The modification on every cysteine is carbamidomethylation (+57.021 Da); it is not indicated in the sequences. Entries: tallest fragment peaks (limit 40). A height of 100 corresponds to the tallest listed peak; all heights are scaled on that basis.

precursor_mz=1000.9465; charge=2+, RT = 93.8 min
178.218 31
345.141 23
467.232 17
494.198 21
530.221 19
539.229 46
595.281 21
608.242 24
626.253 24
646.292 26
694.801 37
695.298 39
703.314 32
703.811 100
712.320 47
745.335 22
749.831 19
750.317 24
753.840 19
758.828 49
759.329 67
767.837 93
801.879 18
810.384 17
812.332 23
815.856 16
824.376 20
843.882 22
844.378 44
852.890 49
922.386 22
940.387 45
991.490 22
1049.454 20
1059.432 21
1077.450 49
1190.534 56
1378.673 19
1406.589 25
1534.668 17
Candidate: EGSTHNWQHITDQIGMF - 0.99
PTMs: none
Chemical formula: C87H125N25O28S
Theoretical neutral mass: 1999.8847 Da
Error: -3.1 ppm
Taxon: Homo sapiens
Fragment matches: y4 at 467.23; b6 at 626.25; b7 at 812.33; b8 at 940.39; b9 at 1077.45; b9^2+ at 539.23; b10 at 1190.53; b11^2+ at 646.29; b12^2+ at 703.81; b13 at 1534.67; b13^2+ at 767.84; b14^2+ at 824.38; b15^2+ at 852.89; b5-18 at 494.20; b6-18 at 608.24; b8-18 at 922.39; b9-18 at 1059.43; b9-18^2+ at 530.22; b12-18^2+ at 694.80; b12-17^2+ at 695.30; b13-18^2+ at 758.83; b13-17^2+ at 759.33; b15-18^2+ at 843.88; b15-17^2+ at 844.38; a9 at 1049.45; internal-TDQ at 345.14

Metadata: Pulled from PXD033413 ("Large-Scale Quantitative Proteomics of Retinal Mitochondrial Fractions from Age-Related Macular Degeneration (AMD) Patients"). Material from Homo sapiens was analysed. Sample conditions: material: retinal pigment epithelium, organelle-enriched fraction; clinical group: early AMD (Minnesota Grading System stage 2). Enzyme: trypsin. The data come from Orbitrap Fusion Lumos.